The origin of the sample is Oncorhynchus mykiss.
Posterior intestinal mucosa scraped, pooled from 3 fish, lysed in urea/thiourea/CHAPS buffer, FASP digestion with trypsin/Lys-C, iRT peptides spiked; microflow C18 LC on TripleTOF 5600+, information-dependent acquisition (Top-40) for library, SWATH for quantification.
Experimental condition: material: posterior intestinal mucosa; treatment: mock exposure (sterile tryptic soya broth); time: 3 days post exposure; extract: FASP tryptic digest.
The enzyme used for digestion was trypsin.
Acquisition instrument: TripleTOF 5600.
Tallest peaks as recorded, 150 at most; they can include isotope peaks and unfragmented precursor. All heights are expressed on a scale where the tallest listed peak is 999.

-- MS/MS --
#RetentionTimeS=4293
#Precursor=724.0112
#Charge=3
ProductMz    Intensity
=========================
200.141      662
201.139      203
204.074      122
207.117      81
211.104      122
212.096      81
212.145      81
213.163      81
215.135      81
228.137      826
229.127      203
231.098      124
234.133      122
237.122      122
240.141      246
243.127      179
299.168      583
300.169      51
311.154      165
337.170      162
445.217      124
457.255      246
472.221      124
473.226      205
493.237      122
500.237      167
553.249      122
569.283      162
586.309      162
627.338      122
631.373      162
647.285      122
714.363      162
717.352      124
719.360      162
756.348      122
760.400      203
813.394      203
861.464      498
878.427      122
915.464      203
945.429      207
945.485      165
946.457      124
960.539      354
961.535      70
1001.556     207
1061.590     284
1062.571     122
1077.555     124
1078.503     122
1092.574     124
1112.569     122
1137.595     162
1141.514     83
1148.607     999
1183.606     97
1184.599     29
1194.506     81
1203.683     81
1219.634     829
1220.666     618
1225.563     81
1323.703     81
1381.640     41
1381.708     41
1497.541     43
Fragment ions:
y4 457.26
y4^2+ 229.13
y6 +FD 719.36
y8 +PE 945.43
y8^2+ 473.23
b8 915.46
b9 +Y 1078.50
b12-H2O^2+ 717.35
Peptide: ISYSHLVDYFPEFDGPQR
Estimated confidence: very likely
Chemical formula: C101H140N24O30
Matched intensity: 11%
Bond coverage: 5 of 17
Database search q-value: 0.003
Observed mass: 2169.012 Da
Residues the ladder does not order: I1-D8, P11-E12, F13-D14, G15-R18